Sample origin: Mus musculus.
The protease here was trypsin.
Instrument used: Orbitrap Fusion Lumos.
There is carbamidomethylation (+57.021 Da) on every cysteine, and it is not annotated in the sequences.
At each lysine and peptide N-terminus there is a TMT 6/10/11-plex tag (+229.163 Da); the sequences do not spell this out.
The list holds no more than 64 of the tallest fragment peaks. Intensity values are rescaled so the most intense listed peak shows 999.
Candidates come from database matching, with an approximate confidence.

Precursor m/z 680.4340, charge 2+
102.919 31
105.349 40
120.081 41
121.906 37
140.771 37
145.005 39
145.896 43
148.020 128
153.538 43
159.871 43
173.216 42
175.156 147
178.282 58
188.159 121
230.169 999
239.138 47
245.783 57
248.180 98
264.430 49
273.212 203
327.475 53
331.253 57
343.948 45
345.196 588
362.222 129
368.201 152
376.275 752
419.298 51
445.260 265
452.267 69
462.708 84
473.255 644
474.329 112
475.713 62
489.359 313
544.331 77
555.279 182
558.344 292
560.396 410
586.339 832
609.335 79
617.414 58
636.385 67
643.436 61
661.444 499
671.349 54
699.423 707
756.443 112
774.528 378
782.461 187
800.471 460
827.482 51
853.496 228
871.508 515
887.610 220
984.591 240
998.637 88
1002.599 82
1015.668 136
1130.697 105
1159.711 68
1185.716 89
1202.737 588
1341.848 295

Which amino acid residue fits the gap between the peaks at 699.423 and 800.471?
For a gap of 101.048, the match is threonine (T), with residue mass 101.048.

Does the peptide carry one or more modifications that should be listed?
Modifications to report: none.

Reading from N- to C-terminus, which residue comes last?
Lysine (K).

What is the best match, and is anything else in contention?
DQLLTAIK
Confidence: secure

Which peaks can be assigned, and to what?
[(230.169, "cleaved tag"), (586.339, "b3"), (376.275, "y1"), (699.423, "b4"), (473.255, "b2"), (345.196, "b1"), (871.508, "b6"), (661.444, "y4"), (800.471, "b5"), (560.396, "y3"), (774.528, "y5"), (489.359, "y2"), (558.344, "a3"), (445.260, "a2"), (984.591, "b7"), (853.496, "b6-18"), (887.610, "y6"), (782.461, "b5-18"), (1015.668, "y7"), (998.637, "y7-17"), (643.436, "y4-18")]

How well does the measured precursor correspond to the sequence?
Calculation gives m/z 680.4342, hence an error of -0.3 ppm.